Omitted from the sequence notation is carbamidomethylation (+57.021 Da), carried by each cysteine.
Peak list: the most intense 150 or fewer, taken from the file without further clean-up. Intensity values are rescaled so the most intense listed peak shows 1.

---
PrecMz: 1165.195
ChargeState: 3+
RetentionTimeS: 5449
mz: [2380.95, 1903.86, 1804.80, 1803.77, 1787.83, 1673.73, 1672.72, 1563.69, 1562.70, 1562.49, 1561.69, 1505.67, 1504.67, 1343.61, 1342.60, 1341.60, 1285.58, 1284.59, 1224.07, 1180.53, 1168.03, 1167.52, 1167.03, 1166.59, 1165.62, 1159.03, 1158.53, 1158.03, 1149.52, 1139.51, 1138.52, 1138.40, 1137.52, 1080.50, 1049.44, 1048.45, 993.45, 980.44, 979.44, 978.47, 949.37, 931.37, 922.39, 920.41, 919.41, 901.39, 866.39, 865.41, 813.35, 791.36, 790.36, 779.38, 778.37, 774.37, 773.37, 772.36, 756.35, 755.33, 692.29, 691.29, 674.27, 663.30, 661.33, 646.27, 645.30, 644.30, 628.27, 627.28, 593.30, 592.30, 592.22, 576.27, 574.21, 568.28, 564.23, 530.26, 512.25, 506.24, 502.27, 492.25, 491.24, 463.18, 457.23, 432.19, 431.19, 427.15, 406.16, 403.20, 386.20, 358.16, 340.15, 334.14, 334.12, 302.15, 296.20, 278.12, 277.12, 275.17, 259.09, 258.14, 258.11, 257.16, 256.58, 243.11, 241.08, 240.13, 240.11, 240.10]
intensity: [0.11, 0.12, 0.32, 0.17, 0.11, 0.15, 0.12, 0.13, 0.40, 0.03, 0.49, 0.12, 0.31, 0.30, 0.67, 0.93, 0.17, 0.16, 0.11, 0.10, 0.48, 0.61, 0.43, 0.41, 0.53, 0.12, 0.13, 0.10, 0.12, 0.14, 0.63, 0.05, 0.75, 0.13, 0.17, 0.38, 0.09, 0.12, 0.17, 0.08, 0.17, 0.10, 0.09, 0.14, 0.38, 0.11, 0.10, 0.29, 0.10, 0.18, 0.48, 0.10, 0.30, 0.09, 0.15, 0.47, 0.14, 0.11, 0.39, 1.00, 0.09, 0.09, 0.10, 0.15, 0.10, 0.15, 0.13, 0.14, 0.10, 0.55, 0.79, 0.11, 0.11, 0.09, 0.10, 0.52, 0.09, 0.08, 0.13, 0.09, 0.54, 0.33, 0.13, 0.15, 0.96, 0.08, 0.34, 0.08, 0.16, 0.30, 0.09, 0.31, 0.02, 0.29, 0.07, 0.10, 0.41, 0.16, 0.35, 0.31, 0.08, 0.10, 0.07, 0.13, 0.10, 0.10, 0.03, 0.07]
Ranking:
1. DAFEEVVEEIPGFEVNQGYGFGTNSWTSEQK, near certain, 99%
Matched intensity: 81%
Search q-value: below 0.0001
Measured neutral mass: 3492.563 Da
Interpreted peaks: 240.10 internal EQ-H2O, 241.08 internal EE-H2O, 243.11 internal NQ, 257.16 y2-H2O, 258.11 internal EQ, 258.14 y2-NH3, 259.09 internal EE, 275.17 y2, 277.12 internal FE, 278.12 internal FE 13C, 302.15 internal PGF, 334.14 b3, 340.15 internal EEV-H2O, 358.16 internal EEV, 386.20 y3-H2O, 406.16 internal FEE, 431.19 internal PGFE, 432.19 internal PGFE 13C, 457.23 internal EEVV, 463.18 b4, 491.24 y4, 492.25 y4 13C, 530.26 internal PGFEV, 564.23 a5, 574.21 b5-H2O, 592.22 b5, 592.30 y5, 663.30 a6, 691.29 b6, 692.29 b6 13C, 772.36 b7-H2O, 773.37 b7-H2O 13C, 774.37 b7-H2O 13C2, 778.37 y6, 779.38 y6 13C, 790.36 b7, 791.36 b7 13C, 865.41 y7, 901.39 b8-H2O, 919.41 b8, 920.41 b8 13C, 979.44 y8, 980.44 y8 13C, 1048.45 b9, 1080.50 y9, 1137.52 y10, 1138.52 y10 13C, 1158.03 y21-H2O++, 1158.53 y21-H2O++ 13C, 1159.03 y21-H2O++ 13C2, 1167.03 y21++, 1167.52 y21++ 13C, 1168.03 y21++ 13C2, 1284.59 y11, 1285.58 y11 13C, 1341.60 y12, 1342.60 y12 13C, 1343.61 y12 13C2, 1504.67 y13, 1505.67 y13 13C, 1561.69 y14, 1562.70 y14 13C, 1563.69 y14 13C2, 1672.72 y15-NH3, 1673.73 y15-NH3 13C, 1787.83 b16-NH3, 1803.77 y16, 1804.80 b16

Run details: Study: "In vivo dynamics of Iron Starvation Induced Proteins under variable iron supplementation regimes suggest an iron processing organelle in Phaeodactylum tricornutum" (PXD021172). Organism of origin: Phaeodactylum tricornutum. Experimental condition: material: cells. Proteins were subjected to digestion with trypsin. Mass spectrometer used: Q Exactive Plus.